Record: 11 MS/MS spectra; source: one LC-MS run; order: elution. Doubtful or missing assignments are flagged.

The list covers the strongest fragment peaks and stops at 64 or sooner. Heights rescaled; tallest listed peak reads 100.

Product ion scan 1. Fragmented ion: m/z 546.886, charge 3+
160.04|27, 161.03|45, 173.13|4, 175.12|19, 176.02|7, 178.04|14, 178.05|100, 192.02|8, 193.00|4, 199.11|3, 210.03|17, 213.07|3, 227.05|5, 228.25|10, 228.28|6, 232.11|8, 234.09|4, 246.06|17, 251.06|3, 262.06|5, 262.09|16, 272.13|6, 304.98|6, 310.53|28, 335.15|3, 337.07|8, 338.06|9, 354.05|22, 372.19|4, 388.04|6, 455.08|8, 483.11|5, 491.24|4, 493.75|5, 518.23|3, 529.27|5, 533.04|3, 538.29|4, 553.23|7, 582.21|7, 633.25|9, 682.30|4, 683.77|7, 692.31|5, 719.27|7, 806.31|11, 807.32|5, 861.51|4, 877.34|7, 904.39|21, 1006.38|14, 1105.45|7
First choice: DGVTC[Carbamidomethyl]VEASHC[Carbamidomethyl]SC[Carbamidomethyl]R as its M+1 isotope [99%]
PTMs: carbamidomethylation on C5, carbamidomethylation on C11 and carbamidomethylation on C13
Share of listed intensity explained: 18%
Bond coverage: 10 of 13
Peaks accounted for:
y1	175.12
b3	272.13
y2	335.15
y9++	553.23
y4	582.21
y10++	633.25
y11++	683.77
y5	719.27
y6	806.31
y7	877.34
y8	1006.38
y9	1105.45

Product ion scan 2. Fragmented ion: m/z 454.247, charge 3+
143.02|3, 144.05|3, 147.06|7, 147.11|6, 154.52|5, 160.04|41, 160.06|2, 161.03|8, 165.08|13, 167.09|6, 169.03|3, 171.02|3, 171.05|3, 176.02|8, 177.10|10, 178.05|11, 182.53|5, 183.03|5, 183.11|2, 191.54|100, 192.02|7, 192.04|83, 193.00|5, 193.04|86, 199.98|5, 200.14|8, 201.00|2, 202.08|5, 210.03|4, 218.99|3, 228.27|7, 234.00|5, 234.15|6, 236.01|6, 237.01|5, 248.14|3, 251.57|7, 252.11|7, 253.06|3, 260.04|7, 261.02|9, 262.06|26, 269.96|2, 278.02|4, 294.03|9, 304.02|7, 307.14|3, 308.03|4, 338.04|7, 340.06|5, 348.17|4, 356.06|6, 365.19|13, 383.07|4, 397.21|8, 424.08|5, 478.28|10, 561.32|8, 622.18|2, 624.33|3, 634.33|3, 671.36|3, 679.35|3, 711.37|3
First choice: [Carbamidomethyl]-HGILTASNLYSK [40%]; or another sequence or form [60%]
Peaks accounted for:
y1	147.11
a1	167.09
y2	234.15
b2	252.11
b3	365.19
y3	397.21
b4	478.28
b5-H2O	561.32
y5	624.33
y6	711.37

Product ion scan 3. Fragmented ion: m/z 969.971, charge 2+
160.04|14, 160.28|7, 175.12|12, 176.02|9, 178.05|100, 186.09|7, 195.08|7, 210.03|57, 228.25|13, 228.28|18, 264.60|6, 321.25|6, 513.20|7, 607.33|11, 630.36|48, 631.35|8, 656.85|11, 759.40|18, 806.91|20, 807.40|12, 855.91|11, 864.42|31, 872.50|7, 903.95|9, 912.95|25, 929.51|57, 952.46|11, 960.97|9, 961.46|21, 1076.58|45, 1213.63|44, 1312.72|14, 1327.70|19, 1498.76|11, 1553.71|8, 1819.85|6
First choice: NPN[Deamidated]NADVHFGLEPSASIR [75%]; or NPNN[Deamidated]ADVHFGLEPSASIR [10%]
Peaks accounted for for the leading candidate:
y1	175.12
int NA	186.09
b2-NH3	195.08
int PN[Deamidated]NAD	513.20
y11++	607.33
y6	630.36
y12++	656.85
y7	759.40
y15++	806.91
y16-NH3++	855.91
y16++	864.42
y8	872.50
y17-H2O++	903.95
y17++	912.95
y9	929.51
p-H2O++	960.97
p-NH3++	961.46
y10	1076.58
y11	1213.63
y12	1312.72
y14	1498.76

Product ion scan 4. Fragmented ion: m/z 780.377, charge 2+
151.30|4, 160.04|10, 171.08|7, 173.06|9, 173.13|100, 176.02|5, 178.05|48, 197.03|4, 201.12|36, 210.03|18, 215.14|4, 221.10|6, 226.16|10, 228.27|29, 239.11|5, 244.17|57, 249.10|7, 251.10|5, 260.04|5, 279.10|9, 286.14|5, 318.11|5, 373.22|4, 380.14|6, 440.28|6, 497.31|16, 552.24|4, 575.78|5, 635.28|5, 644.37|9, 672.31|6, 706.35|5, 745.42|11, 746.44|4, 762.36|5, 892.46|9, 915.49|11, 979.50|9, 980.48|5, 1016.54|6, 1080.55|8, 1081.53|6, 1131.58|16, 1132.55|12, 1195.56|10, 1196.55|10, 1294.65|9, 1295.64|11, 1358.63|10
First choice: SIYDTSM[Oxidation]TFGPVPK as its M+1 isotope [99%]
PTMs: oxidation on M7
Share of listed intensity explained: 55%
Bond coverage: 10 of 13
Peaks accounted for:
a2	173.13
b2	201.12
y2-H2O	226.16
y2	244.17
int YD-CO	251.10
int YD	279.10
y7++	373.22
int YDT	380.14
y4	440.28
y5	497.31
y6	644.37
y7	745.42
y8	892.46
y9-CH4SO	915.49
y9	979.50
y10-CH4SO	1016.54
y10	1080.55
y11	1195.56
y12	1358.63

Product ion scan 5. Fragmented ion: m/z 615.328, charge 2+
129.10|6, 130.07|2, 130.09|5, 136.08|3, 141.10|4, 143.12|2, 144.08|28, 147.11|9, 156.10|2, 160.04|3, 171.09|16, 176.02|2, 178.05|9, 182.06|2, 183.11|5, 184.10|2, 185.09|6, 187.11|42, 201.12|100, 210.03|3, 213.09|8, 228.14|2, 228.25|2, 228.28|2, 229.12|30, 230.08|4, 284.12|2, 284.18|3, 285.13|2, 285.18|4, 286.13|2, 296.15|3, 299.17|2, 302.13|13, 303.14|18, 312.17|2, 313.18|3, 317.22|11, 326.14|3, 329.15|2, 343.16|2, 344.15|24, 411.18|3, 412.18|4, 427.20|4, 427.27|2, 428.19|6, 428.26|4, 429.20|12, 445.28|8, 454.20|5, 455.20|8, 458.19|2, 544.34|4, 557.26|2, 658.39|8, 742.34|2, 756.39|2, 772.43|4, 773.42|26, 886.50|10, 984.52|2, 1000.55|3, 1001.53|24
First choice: DLDIN[Deamidated]NVQGLK [85%]; or another sequence or form [15%]
PTMs: deamidation on N5
Share of listed intensity explained: 53%
Bond coverage: 8 of 10
Peaks accounted for:
y1-H2O	129.10
y1-NH3	130.09
y1	147.11
a2	201.12
int VQ	228.14
b2	229.12
int N[Deamidated]N	230.08
int QGL	299.17
y3	317.22
b3-H2O	326.14
int N[Deamidated]NV	329.15
int IN[Deamidated]N	343.16
b3	344.15
y4-H2O	427.27
y4	445.28
int DIN[Deamidated]N	458.19
y5	544.34
y6	658.39
y7-NH3	756.39
y7	773.42
y8	886.50
y9	1001.53

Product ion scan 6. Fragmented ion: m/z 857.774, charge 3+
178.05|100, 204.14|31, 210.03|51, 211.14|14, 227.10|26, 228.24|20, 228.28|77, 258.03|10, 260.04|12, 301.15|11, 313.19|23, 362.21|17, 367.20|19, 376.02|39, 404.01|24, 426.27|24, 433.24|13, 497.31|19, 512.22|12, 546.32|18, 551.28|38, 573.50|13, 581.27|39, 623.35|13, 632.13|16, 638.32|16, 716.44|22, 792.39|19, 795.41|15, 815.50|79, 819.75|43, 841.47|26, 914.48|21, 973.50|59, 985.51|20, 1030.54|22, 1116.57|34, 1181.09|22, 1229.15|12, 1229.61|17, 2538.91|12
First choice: LPEGNNPFLRPVVGGSSGPGSPSYGK as its M+1 isotope [50%]; or LPEGN[Deamidated]NPFLRPVVGGSSGPGSPSYGK [35%]; or another sequence or form [15%]
Peaks accounted for for the leading candidate:
y2	204.14
b2	211.14
y3	367.20
y5	551.28
y6	638.32
y8	792.39
y25+++	819.75
y20++	973.50
y21++	1030.54

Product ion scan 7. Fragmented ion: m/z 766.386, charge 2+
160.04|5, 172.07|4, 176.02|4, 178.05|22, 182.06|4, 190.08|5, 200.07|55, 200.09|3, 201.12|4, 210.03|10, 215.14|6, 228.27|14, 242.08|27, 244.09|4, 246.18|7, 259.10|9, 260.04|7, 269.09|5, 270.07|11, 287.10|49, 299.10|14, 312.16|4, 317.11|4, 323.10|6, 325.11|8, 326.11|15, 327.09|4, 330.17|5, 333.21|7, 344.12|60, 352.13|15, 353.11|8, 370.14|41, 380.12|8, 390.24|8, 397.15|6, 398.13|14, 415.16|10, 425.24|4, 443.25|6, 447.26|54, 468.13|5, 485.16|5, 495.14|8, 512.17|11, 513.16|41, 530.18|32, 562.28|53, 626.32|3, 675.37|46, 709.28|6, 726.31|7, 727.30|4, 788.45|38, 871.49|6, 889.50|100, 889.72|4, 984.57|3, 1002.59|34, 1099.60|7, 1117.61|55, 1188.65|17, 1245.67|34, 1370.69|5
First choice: D[Carbamidomethyl]NGADITLIDGGSVK [55%]; or another sequence or form [45%]
Peaks accounted for:
int NG	172.07
int IT	215.14
int GAD	244.09
y2	246.18
a2	259.10
b2-H2O	269.09
b2-NH3	270.07
b2	287.10
int DIT-H2O	312.16
b3-H2O	326.11
b3-NH3	327.09
int DIT	330.17
y3	333.21
b3	344.12
y4	390.24
b4-H2O	397.15
b4	415.16
int DITL	443.25
y5	447.26
b5-H2O	512.17
b5-NH3	513.16
b5	530.18
y6	562.28
y7	675.37
b7-H2O	726.31
y8	788.45
y9-H2O	871.49
y9	889.50
y10-H2O	984.57
y10	1002.59
y11-H2O	1099.60
y11	1117.61
y12	1188.65
y13	1245.67

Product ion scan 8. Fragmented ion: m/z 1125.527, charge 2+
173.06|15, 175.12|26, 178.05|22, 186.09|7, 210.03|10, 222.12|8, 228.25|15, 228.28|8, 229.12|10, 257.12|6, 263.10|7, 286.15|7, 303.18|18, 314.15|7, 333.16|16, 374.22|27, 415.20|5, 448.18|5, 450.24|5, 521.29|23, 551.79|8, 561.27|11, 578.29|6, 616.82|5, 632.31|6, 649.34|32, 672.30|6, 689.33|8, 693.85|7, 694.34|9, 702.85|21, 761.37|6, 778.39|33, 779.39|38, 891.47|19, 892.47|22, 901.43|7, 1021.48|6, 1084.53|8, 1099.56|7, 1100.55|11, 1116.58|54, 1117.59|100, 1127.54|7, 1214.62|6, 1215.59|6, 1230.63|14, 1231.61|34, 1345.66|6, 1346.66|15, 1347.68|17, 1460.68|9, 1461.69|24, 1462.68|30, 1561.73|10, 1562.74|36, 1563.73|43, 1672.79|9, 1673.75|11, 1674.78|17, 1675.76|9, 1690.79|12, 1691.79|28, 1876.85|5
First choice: LDFGQQTDDT[Dehydrated]QQLEQFAQR [75%]; or LDFGQQTDD[Dehydrated]TQQLEQFAQR [5%]; or another sequence or form [20%]
Peaks accounted for for the leading candidate:
y1	175.12
b2	229.12
y2	303.18
int GQQ	314.15
int FGQ	333.16
y3	374.22
b4-H2O	415.20
int DFGQ	448.18
y4	521.29
b5	561.27
y5-NH3	632.31
y5	649.34
b6-NH3	672.30
b6	689.33
y6-NH3	761.37
y6	778.39
y7	891.47
y10	1230.63
y11	1345.66
y12	1460.68
y13	1561.73
b16	1876.85

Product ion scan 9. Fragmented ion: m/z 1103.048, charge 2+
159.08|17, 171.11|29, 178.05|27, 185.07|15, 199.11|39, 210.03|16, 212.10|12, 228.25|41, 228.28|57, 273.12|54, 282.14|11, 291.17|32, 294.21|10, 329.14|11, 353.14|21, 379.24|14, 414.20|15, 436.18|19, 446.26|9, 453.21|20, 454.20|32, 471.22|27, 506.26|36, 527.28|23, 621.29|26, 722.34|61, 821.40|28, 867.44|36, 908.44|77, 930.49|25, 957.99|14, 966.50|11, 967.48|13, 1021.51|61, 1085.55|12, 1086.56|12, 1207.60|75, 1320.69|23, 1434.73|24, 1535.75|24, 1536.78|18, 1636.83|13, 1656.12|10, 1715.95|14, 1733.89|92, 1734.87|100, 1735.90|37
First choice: TGNPTPTTNLWLSVTDSQSGK as its M+1 isotope [99%]
PTMs: none
Share of listed intensity explained: 65%
Bond coverage: 15 of 20
Peaks accounted for:
b2	159.08
int PT-CO	171.11
int PT	199.11
int NP	212.10
b3	273.12
y3	291.17
b4-NH3	353.14
int PTTN	414.20
b5-H2O	453.21
b5-NH3	454.20
b5	471.22
y5	506.26
y6	621.29
y7	722.34
y8	821.40
y16++	867.44
y9	908.44
y18-NH3++	957.99
y18++	966.50
y10	1021.51
y11	1207.60
y12	1320.69
y13	1434.73
y14	1535.75
y15	1636.83
y16	1733.89

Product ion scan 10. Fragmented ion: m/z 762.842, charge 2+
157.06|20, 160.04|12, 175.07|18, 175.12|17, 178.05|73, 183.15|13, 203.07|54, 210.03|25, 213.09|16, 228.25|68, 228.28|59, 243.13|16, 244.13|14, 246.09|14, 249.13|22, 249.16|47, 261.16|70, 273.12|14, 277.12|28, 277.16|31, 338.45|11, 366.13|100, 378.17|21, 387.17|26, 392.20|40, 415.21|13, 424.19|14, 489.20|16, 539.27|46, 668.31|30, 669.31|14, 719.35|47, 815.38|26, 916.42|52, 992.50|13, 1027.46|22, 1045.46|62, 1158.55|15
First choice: SDYLETFEFMNK as its M+1 isotope [99%]
PTMs: none
Share of listed intensity explained: 62%
Bond coverage: 9 of 11
Peaks accounted for:
a2	175.07
b2	203.07
int LE	243.13
y2-NH3	244.13
int MN	246.09
int TF	249.13
int YL-CO	249.16
y2	261.16
int FE	277.12
int YL	277.16
b3	366.13
int ETF	378.17
y3	392.20
int FEF	424.19
y4	539.27
y5	668.31
y6	815.38
y7	916.42
y8-H2O	1027.46
y8	1045.46
y9	1158.55

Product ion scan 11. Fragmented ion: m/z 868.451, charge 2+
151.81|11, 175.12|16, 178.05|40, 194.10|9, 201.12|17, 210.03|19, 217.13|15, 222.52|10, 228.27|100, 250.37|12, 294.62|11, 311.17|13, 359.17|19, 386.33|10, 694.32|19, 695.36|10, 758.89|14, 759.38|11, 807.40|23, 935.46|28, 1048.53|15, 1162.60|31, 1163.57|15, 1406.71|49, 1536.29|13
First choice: LSQPFNLQLEFNER as its M+1 isotope [99%]
PTMs: none
Share of listed intensity explained: 50%
Bond coverage: 8 of 13
Peaks accounted for:
y1	175.12
b2	201.12
b3-H2O	311.17
int PFN	359.17
y5	694.32
y11-NH3++	695.36
y12-H2O++	758.89
y12-NH3++	759.38
y6	807.40
y7	935.46
y8	1048.53
y9	1162.60
y11	1406.71

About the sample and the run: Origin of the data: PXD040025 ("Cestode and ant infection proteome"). The sample derives from Temnothorax nylanderi. The study asks how the cestode Anomotaenia brevis changes its ant intermediate host Temnothorax nylanderi, which lives longer and changes behaviour and colour when infected. Haemolymph proteomes of infected ants and uninfected ants were compared to find parasite-secreted proteins and shifts in host proteins. Enzyme used for proteolysis: trypsin. Setup: Q Exactive HF, HCD.